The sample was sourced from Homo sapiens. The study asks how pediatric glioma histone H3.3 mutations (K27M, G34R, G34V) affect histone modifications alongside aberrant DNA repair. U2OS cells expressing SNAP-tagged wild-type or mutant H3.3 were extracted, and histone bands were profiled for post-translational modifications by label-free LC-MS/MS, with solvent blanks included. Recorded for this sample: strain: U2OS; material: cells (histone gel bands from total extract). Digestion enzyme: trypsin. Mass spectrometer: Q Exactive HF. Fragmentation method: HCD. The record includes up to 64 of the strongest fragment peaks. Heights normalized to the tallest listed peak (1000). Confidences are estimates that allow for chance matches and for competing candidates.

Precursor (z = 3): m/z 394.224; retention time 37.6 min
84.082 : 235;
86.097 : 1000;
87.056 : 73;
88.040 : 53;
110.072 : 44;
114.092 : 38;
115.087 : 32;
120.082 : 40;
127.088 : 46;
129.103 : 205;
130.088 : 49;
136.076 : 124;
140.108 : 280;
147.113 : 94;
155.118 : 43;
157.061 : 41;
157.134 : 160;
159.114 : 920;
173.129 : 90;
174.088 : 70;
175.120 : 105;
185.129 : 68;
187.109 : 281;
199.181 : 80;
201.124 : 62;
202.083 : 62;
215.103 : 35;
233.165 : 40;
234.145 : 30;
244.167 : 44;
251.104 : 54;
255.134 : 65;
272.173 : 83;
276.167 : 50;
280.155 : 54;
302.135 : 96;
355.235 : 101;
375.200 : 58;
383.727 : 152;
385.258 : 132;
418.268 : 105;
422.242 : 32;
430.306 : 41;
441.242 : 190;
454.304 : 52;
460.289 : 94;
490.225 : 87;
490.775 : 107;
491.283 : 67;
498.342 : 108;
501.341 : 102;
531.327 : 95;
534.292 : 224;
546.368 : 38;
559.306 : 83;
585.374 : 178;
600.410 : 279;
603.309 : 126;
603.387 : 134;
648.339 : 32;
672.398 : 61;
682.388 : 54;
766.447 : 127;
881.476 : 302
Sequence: LSVDYGKK(+56.03)SK, fairly high, 90%
Molecular formula: C53H89N13O17; Residues the ladder does not order: none
Ion assignments:
147.11	y1
234.15	y2
418.27	y3
546.37	y4
603.39	y5
766.45	y6
383.73	y6++
881.48	y7
441.24	y7++
490.78	y8++
534.29	y9++
201.12	b2
129.10	y1-H2O
130.09	y1-NH3
585.37	y5-H2O
173.13	a2
302.14	internal SVD
84.08	Imm-K-NH3
86.10	Imm-L/I
88.04	Imm-D
136.08	Imm-Y